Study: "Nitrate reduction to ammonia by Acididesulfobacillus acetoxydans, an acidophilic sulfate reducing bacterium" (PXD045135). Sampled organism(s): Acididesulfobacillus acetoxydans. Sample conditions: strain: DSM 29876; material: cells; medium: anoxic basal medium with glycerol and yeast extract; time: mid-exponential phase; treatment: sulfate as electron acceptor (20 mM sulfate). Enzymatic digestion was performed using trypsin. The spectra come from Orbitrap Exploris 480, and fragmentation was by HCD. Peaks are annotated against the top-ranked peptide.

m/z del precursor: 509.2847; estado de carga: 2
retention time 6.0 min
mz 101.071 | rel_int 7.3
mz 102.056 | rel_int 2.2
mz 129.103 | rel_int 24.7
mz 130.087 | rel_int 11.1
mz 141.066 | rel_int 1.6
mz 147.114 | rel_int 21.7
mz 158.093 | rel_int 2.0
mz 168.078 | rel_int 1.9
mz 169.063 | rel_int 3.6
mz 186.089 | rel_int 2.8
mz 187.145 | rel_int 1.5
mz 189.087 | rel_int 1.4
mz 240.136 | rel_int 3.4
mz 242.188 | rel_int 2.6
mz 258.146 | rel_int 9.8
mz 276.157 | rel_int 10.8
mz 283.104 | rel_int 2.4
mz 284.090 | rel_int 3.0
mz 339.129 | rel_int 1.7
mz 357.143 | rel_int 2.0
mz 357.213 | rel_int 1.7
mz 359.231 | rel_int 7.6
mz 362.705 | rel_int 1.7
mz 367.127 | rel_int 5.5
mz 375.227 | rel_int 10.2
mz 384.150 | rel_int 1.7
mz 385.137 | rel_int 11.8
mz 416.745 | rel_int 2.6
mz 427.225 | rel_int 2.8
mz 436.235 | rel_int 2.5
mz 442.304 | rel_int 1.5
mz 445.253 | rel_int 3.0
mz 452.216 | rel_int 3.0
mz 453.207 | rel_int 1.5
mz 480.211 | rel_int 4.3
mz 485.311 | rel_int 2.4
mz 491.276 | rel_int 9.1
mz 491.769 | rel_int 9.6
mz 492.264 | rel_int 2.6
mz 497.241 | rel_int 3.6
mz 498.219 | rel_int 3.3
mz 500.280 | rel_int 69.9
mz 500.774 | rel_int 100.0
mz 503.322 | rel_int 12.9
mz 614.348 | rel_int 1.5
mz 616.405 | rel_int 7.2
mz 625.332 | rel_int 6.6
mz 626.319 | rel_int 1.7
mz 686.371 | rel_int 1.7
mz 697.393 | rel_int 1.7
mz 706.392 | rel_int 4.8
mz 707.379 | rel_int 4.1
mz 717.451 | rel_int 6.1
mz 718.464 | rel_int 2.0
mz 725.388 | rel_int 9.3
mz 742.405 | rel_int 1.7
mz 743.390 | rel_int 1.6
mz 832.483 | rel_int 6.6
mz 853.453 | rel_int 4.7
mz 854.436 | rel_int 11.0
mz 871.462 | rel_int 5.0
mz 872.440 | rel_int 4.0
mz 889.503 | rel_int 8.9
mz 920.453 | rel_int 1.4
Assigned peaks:
m/z 147.114: y1+ +K
m/z 276.157: y2+ +E
m/z 375.227: y3+ +V
m/z 503.322: y4+ +K
m/z 616.405: y5+ +L
m/z 717.451: y6+ +T
m/z 359.231: y6++
m/z 832.483: y7+ +D
m/z 416.745: y7++
m/z 889.503: y8+ +G
m/z 445.253: y8++
m/z 186.089: b2+ +QG
m/z 871.462: b8+
m/z 436.235: b8++
m/z 129.103: y1-H2O+
m/z 130.087: y1-NH3+
m/z 258.146: y2-H2O+
m/z 357.213: y3-H2O+
m/z 485.311: y4-H2O+
m/z 168.078: b2-H2O+
m/z 169.063: b2-NH3+
m/z 283.104: b3-H2O+
m/z 284.090: b3-NH3+
m/z 384.150: b4-H2O+
m/z 385.137: b4-NH3+
m/z 497.241: b5-H2O+
m/z 498.219: b5-NH3+
m/z 625.332: b6-H2O+
m/z 626.319: b6-NH3+
m/z 725.388: b7-NH3+
m/z 362.705: b7-H2O++
m/z 853.453: b8-H2O+
m/z 854.436: b8-NH3+
m/z 427.225: b8-H2O++
m/z 101.071: a1+
m/z 158.093: a2+
m/z 500.280: precursor-H2O++
m/z 500.774: precursor-NH3++
m/z 242.188: internal-LK
m/z 442.304: internal-TLKV
m/z 102.056: E immonium
Peptide matches:
1. QGDTLKVEK, probability 99%
Modifications: none | Formula: C43H76N12O16 | Theoretical neutral mass: 1016.5502 Da | Mass error: +4.5 ppm | Protein: Large ribosomal subunit protein bL21 (rplU, A0A8S0WKJ6) | Neutral mass: 1016.555 Da